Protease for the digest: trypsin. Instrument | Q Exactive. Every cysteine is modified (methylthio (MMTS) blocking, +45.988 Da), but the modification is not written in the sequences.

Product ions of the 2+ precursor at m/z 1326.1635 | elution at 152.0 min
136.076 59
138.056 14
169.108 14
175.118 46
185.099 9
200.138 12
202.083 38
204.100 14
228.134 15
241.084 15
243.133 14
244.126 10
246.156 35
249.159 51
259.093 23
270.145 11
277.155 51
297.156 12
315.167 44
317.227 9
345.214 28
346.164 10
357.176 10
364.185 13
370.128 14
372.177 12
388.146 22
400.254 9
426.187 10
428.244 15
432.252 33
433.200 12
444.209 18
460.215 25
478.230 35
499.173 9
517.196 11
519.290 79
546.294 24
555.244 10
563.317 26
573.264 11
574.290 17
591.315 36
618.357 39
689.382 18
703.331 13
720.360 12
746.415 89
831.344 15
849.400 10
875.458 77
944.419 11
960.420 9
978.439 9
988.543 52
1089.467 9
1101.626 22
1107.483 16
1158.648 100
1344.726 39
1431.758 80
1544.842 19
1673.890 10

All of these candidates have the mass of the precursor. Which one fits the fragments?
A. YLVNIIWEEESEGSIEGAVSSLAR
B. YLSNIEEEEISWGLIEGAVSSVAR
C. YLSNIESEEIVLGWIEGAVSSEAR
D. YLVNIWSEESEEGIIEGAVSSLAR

YLSNIEEEEISWGLIEGAVSSVAR, labeled B. b and y ion matches: 3 for A, 22 for B, 7 for C and 3 for D.

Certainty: secure, 99%
Annotation: immonium Y 136.076, y1 175.118, int. NI-CO 200.138, int. SN 202.083, int. NI 228.134, int. IE 243.133, y2 246.156, a2 249.159, int. EE 259.093, b2 277.155, int. LSN-H2O 297.156, int. LSN 315.167, int. NIE 357.176, b3 364.185, int. IEE 372.177, y4 432.252, int. SNIE 444.209, b4-H2O 460.215, b4 478.230, y5 519.290, a5 563.317, b5-NH3 574.290, b5 591.315, y6 618.357, b6-NH3 703.331, b6 720.360, y8 746.415, b7 849.400, y9 875.458, b8 978.439, y10 988.543, b9-H2O 1089.467, y11 1101.626, b9 1107.483, y12 1158.648, y13 1344.726, y14 1431.758, y15 1544.842, y16 1673.890